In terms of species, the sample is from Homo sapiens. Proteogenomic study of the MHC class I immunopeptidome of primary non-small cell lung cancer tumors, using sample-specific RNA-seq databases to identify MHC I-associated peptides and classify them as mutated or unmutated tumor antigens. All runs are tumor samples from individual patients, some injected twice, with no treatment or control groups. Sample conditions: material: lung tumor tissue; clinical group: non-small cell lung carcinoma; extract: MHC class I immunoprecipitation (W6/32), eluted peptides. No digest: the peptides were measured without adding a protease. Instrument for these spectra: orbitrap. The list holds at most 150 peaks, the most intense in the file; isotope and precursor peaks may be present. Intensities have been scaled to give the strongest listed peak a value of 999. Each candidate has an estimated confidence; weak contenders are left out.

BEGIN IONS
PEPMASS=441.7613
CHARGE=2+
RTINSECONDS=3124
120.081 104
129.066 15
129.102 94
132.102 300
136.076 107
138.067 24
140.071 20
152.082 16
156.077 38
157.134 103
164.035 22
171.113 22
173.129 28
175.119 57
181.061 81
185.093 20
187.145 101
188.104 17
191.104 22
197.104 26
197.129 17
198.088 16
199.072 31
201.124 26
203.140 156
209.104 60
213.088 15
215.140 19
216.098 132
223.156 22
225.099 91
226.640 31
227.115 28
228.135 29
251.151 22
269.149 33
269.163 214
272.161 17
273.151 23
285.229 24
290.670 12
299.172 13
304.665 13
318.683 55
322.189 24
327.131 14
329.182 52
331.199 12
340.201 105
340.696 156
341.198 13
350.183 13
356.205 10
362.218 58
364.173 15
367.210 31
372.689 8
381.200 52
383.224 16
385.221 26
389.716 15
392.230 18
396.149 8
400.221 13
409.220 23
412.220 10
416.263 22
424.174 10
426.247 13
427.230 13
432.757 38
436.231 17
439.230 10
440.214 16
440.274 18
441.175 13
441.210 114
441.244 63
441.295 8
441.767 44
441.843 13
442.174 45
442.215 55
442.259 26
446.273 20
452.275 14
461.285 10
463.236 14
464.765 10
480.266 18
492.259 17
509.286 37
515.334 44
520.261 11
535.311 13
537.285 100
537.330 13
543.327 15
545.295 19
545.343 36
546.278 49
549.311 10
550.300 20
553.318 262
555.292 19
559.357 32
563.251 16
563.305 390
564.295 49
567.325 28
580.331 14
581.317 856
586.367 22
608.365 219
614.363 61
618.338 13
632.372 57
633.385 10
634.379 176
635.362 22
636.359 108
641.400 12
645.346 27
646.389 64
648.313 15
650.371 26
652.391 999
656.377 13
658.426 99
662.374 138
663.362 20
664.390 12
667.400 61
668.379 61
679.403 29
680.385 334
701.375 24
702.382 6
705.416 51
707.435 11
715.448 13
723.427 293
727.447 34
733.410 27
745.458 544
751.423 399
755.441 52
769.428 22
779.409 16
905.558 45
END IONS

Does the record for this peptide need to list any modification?
No, there is none to report.

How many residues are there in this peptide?
The peptide is 8 residues long.

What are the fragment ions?
ion	m/z
y1 +I	132.102
y2 +A	203.140
y6	658.426
y7 +S	745.458
b2 +HS	225.099
b3 +R	381.200
b4 +V	480.266
b5 +T	581.317
b6 +V	680.385
b6^2+	340.696
b7 +A	751.423
y6-17	641.400
y7-18	727.447
b3-17	364.173
b5-18	563.305
b5-17	564.295
b6-18	662.374
b6-17	663.362
b7-18	733.410
b7-18^2+	367.210
a2	197.104
a4	452.275
a5	553.318
a6	652.391
a7	723.427
precursor-18^2+	432.757
int. VA	171.113
int. VT-28	173.129
int. VT	201.124
int. TVA	272.161
b6^2+ iso1	341.198

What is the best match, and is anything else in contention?
HSRVTVAI - 99%

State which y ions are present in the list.
y1, y2, y6 and y7.